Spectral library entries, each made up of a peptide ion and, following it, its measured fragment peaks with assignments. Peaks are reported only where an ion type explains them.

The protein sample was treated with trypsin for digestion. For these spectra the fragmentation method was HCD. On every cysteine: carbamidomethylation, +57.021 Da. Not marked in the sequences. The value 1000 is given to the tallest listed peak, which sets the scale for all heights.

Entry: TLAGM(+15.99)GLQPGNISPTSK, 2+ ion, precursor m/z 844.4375
> 129.103|117 = y1-H2O
> 147.113|86 = y1
> 187.144|272 = a2
> 205.064|62 = int GM(+15.99)
> 215.139|183 = b2
> 234.145|67 = y2
> 343.198|56 = b4
> 382.209|81 = int PGNI
> 432.246|393 = y4
> 446.206|93 = int M(+15.99)GLQ
> 519.278|295 = y5
> 529.244|79 = b6-H2O
> 642.329|69 = b7-H2O
> 660.339|49 = b7
> 724.399|54 = b8-CH4SO
> 803.424|67 = y8
> 882.465|59 = y9-H2O
> 900.479|1000 = y9
> 1010.524|57 = y10-H2O
> 1011.512|222 = y10-NH3
> 1028.539|67 = y10
> 1198.644|124 = y12
Confidence: near certain

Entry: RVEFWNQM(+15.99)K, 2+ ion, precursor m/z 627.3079
> 120.081|303 = F immonium
> 129.103|1000 = y1-H2O
> 130.087|291 = y1-NH3
> 147.113|431 = y1
> 159.092|303 = W immonium
> 230.150|413 = y2-CH4SO
> 294.148|213 = y2
> 385.220|317 = b3
> 532.289|403 = b4
> 595.310|799 = precursor-CH4SO²⁺
> 690.375|249 = a5
> 718.366|498 = b5
> 832.410|726 = b6
> 932.476|283 = a7
> 960.466|671 = b7
Confidence: near certain